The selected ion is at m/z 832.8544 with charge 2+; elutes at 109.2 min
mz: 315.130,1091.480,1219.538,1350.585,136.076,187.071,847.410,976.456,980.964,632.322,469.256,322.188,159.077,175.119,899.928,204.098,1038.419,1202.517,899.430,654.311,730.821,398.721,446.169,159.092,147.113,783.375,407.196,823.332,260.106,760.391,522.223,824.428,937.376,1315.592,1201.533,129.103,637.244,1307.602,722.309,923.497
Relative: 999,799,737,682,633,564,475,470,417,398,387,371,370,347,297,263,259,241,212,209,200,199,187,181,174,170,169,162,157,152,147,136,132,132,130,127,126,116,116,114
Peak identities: y1 = 175.119; y2 = 322.188; y3 = 469.256; y4 = 632.322; y6 = 847.410; y7 = 976.456; y8 = 1091.480; y9 = 1219.538; y10 = 1350.585; b2 = 187.071; b3 = 315.130; b4 = 446.169; y9-H2O = 1201.533; y9-NH3 = 1202.517; y11-H2O²⁺ = 730.821; a2 = 159.077; int QM = 260.106; Imm-Y = 136.076
Sequences that fit:
1. DAQMQDESQYFFR, 0.99
Modified residues: none
Theoretical neutral mass: 1663.6937 Da
Precursor mass error: +0.3 ppm
Matched intensity: 67%
Cleavages seen: 10 of 12
Protein: Sialic acid-binding Ig-like lectin 10 (SIGLEC10, Q96LC7)
Protein positions: 107-119
Protein's organism: Homo sapiens
Precursor neutral mass: 1663.694 Da
Residues the ladder does not order: D1-A2, S8-Q9

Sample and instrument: Organism of origin: Homo sapiens. Conditions of this sample: material: peripheral blood mononuclear cell nuclear extract; treatment: none (nuclear proteome); extract: nuclear extract, FASP digest; method: label-free, SAX fractionation; fraction: SAX pH 3. Digestion enzyme: trypsin. How were the ions fragmented? By HCD.